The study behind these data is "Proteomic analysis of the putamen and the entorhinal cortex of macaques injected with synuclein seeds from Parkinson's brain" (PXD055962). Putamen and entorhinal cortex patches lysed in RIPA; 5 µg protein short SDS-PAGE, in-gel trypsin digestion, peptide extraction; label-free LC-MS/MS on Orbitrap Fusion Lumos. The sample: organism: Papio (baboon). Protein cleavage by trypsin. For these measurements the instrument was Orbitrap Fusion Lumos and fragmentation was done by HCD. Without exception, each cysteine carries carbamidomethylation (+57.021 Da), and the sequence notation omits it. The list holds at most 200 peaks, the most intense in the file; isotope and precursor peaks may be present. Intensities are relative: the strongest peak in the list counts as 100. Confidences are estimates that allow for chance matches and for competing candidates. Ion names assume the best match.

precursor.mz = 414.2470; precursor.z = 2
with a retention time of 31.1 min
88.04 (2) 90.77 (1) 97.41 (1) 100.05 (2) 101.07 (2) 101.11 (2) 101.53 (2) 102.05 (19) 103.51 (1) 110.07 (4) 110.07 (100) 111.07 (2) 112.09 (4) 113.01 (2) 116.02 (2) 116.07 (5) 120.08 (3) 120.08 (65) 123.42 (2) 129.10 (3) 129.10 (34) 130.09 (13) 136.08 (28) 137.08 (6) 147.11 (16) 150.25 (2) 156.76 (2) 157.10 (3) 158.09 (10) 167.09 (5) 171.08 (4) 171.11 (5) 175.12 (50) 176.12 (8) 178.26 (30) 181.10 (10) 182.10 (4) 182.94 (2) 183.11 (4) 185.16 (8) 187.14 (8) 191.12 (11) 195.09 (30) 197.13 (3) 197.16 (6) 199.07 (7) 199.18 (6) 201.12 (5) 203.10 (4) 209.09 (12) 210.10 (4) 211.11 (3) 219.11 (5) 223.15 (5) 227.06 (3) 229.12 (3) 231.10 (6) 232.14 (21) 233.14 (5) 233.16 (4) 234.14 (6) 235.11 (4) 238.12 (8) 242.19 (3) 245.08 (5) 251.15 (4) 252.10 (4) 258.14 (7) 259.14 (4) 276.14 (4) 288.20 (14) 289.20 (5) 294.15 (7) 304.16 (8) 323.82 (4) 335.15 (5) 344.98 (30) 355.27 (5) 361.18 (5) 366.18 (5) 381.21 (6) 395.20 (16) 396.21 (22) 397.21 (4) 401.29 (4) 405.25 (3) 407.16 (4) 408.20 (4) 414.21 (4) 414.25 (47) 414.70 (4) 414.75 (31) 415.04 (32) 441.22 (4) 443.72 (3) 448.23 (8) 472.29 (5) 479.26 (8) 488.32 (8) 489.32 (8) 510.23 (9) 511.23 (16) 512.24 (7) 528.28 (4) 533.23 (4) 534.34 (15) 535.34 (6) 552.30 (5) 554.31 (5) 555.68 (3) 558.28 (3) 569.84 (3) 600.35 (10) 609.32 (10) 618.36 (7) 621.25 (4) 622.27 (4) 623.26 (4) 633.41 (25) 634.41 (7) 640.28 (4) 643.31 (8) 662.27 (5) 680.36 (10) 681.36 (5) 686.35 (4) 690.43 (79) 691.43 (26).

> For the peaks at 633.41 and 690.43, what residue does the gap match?
A residue mass of 57.02, that of glycine (G), matches the observed gap of 57.02.

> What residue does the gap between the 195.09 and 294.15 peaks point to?
A difference of 99.06 is observed; it matches valine (V), residue mass 99.07.

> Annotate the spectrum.
175.12,y1
534.34,y4
633.41,y5
690.43,y6
195.09,b2
294.15,b3
441.22,b4
554.31,b5
158.09,y1-NH3
276.14,b3-H2O
167.09,a2
405.25,prec-H2O²⁺
414.25,prec²⁺
304.16,internal-GVF
110.07,immonium H
112.09,immonium R-NH3
120.08,immonium F
111.07,immonium H+i
176.12,y1+i
414.75,prec²⁺+i
535.34,y4+i
634.41,y5+i
691.43,y6+i

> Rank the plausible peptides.
HGVFLVR [99%]

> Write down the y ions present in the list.
y1, y4, y5 and y6.